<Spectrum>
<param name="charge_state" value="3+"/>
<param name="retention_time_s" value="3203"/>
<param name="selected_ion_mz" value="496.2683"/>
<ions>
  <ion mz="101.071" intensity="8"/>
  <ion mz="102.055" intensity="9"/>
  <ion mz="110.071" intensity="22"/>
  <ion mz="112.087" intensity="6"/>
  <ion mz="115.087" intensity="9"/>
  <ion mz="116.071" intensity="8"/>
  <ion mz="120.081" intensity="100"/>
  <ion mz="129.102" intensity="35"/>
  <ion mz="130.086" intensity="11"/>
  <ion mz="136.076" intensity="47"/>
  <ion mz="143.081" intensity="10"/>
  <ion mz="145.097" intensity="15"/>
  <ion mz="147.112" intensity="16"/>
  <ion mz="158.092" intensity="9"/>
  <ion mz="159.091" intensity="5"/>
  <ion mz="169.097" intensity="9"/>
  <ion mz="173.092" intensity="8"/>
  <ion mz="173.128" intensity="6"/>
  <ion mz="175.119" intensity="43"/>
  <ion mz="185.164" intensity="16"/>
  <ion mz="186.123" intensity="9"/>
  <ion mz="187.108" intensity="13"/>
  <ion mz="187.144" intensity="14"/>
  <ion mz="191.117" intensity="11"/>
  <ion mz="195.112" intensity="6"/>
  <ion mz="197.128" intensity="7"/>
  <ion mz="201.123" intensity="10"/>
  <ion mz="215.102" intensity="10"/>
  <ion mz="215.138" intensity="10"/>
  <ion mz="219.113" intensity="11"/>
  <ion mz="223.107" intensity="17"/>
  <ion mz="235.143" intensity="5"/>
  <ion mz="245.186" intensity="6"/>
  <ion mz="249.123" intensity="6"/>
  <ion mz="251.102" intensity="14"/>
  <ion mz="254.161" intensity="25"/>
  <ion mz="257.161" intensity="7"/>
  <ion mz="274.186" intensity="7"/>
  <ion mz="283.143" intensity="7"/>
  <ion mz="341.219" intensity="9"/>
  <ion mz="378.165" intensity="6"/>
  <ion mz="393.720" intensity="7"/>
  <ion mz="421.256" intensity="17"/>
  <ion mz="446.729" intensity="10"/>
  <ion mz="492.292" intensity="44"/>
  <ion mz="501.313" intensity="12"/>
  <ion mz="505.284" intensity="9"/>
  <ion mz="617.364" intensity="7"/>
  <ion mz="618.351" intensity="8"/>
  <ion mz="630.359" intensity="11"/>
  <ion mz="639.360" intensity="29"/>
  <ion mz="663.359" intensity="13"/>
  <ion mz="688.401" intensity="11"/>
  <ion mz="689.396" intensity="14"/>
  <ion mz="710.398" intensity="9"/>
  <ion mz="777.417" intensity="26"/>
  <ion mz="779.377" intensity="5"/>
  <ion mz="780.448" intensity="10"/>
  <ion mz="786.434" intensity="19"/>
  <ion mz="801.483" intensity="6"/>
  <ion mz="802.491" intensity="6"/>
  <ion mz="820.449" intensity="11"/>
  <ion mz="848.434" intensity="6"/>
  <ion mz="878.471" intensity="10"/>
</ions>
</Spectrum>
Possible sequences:
- RPPPGTGNAFAFVR (99%)
Theoretical neutral mass: 1485.7841 Da
Bond coverage: 9 of 13
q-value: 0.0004
Protein: RNA-binding protein spenito (nito, Q7KMJ6)
Species: Drosophila melanogaster
Observed mass: 1485.783 Da
Order taken from the database: R1-P2, P3-G5, T6-G7
Peak labels: {"Imm-R-NH3": 112.09, "Imm-F": 120.08, "y1-NH3": 158.09, "y1": 175.12, "b2": 254.16, "y2-NH3": 257.16, "y2": 274.19, "y3": 421.26, "y4": 492.29, "b5": 505.28, "y5": 639.36, "b7": 663.36, "y6": 710.40, "b9": 848.43}

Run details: The sample is from Drosophila melanogaster. The enzyme used for digestion was trypsin. The instrument was Q Exactive, and the fragmentation method was HCD.